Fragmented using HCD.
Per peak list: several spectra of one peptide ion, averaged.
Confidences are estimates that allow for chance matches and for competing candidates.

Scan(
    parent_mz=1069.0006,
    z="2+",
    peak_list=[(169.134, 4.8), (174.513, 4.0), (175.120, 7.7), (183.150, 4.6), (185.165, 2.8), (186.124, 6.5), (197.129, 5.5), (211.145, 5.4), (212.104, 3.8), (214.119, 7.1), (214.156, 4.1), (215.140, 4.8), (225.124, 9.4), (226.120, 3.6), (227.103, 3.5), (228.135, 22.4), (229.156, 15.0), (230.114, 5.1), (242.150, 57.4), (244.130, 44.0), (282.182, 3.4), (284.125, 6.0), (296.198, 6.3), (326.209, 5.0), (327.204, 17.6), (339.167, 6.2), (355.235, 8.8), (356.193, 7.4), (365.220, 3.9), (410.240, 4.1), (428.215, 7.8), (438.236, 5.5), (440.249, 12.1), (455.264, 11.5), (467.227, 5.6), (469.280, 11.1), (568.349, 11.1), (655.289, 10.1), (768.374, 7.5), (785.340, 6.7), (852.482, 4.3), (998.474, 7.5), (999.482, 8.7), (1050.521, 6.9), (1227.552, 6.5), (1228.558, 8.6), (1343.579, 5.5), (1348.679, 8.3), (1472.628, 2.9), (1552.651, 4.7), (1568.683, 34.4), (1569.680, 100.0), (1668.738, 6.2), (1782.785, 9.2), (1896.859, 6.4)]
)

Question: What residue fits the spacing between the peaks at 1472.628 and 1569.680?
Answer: That is a gap of 97.052, so it matches proline (P) (residue mass 97.053).

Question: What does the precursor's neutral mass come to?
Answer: The expression (m/z − 1.00728) × 2 evaluates to 2135.987 Da.

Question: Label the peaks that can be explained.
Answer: 169.134 int VP-CO, 175.120 y1, 186.124 int NV-CO, 197.129 int VP, 214.119 int NV, 214.156 a2, 225.124 b2-NH3, 227.103 int PE, 228.135 int IN, 242.150 b2, 327.204 int INV, 355.235 b3, 356.193 int QIN, 455.264 int QINV, 467.227 y3, 469.280 b4, 568.349 b5, 655.289 y5, 768.374 y6, 785.340 y13++, 998.474 y8, 999.482 y8 M+1, 1228.558 y10, 1343.579 y11, 1472.628 y12, 1552.651 y13-NH3, 1569.680 y13, 1668.738 y14, 1782.785 y15

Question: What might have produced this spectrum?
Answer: IQINVPEDN[Deamidated]DMVLGMYER (confident, 99%)

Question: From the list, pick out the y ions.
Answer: y1, y3, y5, y6, y8, y10, y11, y12, y13, y14 and y15.

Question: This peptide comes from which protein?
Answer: Acetyltransferase YpeA (ypeA, P76539), residues 103 to 120.

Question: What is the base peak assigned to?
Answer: m/z 1569.680 is y13: the last 13 residues (PEDNDMVLGMYER), charge 1+.

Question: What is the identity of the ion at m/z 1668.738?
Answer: That's y14 at m/z 1668.738, in other words the last 14 residues (VPEDNDMVLGMYER), charge 1+.